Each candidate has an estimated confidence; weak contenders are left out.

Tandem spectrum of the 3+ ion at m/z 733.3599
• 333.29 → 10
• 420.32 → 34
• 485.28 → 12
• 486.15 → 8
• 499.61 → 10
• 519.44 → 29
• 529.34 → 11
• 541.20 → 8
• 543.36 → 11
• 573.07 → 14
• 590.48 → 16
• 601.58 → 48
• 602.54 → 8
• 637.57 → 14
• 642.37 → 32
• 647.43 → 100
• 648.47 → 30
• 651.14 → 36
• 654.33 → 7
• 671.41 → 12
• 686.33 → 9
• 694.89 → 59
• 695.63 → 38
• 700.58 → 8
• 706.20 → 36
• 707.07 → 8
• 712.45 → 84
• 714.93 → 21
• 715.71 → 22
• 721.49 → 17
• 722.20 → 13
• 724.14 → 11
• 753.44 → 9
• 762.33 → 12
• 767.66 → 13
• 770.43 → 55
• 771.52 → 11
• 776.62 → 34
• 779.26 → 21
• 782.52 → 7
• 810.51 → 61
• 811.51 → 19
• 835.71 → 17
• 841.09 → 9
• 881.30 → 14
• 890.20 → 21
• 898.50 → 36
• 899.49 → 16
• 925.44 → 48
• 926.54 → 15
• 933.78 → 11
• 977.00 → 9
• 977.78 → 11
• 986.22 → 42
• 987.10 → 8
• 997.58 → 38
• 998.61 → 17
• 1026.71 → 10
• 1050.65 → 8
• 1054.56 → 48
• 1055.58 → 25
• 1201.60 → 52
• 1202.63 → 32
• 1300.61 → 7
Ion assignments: 333.29: y3 +SVK, 420.32: y4 +S, 519.44: y5 +V, 590.48: y6 +A, 647.43: y7 +G, 810.51: y8 +Y, 925.44: y9 +D, 1054.56: y10 +E, 1201.60: y11 +M[+15.9949], 601.58: y11(2+), 1300.61: y12 +V, 651.14: y12(2+), 714.93: y13(2+) +Q, 779.26: y14(2+) +Q, 835.71: y15(2+) +L, 986.22: y18(2+) +EGD, 700.58: y19(3+) +K, 529.34: b5, 642.37: b6 +L, 770.43: b7 +Q, 898.50: b8 +Q, 997.58: b9 +V, 499.61: b9(2+), 573.07: b10(2+) +M[+15.9949], 637.57: b11(2+) +E, 694.89: b12(2+) +D, 776.62: b13(2+) +Y, 890.20: b16(2+) +GAV, 933.78: b17(2+) +S, 1026.71: b19(2+) +SV, 753.44: b7-NH3, 977.00: b18(2+) or y18-H2O(2+), 648.47: y7 13C, 771.52: b7 13C, 811.51: y8 13C, 899.49: b8 13C, 926.54: y9 13C, 998.61: b9 13C, 1055.58: y10 13C, 1202.63: y11 13C
Top candidate: VKEGDLQQVM[+15.9949]EDYGAVSSVK, very high
Modified residues: oxidation on M10
Molecular formula: C93H152N24O35S
Precursor error: +0.3 ppm
Matched intensity: 75%
Bonds covered: 16 of 19
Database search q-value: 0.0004

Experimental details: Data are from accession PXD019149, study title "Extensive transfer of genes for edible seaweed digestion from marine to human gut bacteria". Taxon: Bacteroides thetaiotaomicron. Sample details: strain: 3731. The proteins were cleaved with trypsin. For these measurements the instrument was LTQ Orbitrap Classic and fragmentation was done by CID. Fragment masses are of low resolution, good to about 0.5 m/z.